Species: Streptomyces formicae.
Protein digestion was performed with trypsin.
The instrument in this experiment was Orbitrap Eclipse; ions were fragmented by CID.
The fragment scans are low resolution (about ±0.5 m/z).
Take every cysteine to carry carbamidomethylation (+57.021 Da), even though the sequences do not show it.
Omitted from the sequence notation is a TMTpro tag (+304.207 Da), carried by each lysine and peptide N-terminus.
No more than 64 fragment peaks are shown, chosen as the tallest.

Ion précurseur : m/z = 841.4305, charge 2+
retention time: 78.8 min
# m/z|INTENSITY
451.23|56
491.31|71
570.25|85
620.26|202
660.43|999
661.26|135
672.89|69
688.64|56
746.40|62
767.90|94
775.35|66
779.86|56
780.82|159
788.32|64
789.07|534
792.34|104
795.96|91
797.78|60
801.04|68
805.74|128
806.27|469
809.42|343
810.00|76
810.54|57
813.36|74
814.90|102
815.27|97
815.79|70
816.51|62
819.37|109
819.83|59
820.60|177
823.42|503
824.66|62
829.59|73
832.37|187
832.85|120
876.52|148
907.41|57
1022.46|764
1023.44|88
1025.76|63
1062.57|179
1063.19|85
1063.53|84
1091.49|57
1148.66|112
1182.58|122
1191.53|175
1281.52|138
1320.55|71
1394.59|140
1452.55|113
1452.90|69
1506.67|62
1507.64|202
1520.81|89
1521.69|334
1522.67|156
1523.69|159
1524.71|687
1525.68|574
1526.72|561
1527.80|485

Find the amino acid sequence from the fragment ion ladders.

The precursor m/z of 841.4305 at charge 2+ translates to a neutral mass of 1680.846 Da.

From the C-terminus, the y series, with water plus one proton (19.018) as its origin:
y ion 660.43: +641.41 = an unassigned stretch
y ion 775.35: +114.92 = D
y ion 876.52: +101.17 = T
y ion 1062.57: +186.05 = W
y ion 1191.53: +128.96 = E
y ion 1320.55: +129.02 = E
Spacing between the final y ion and MH+: 361.30 = G with the terminal +304.21

b series, N-terminal residue first, counted from a proton (1.007):
b ion 491.31: +490.30 = possibly W, or A + D, or E + G, or S + V, after taking off the terminal +304.21 (order not shown)
b ion 620.26: +128.95 = E
b ion 806.27: +186.01 = W
b ion 907.41: +101.14 = T
b ion 1022.46: +115.05 = D
b ion 1182.58: +160.12 = C(+57.02)
b ion 1281.52: +98.94 = V
b ion 1394.59: +113.07 = L/I
b ion 1507.64: +113.05 = L/I
MH+ minus water minus the last b ion: 156.20 = R

Answer: the peptide is GEEWTDCVLLR, with calculated mass 1680.847 Da. These steps cannot tell L from I.

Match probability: 0.99
Annotation:
b2	491.31
b3	620.26
y5	660.43
y5 isotope	661.26
y6	775.35
b4-H2O	788.32
b4	806.27
precursor-H2O++	832.37
y7	876.52
b5	907.41
b6	1022.46
b6 isotope	1023.44
y8	1062.57
b7	1182.58
y9	1191.53
b8	1281.52
y10	1320.55
b9	1394.59
b10	1507.64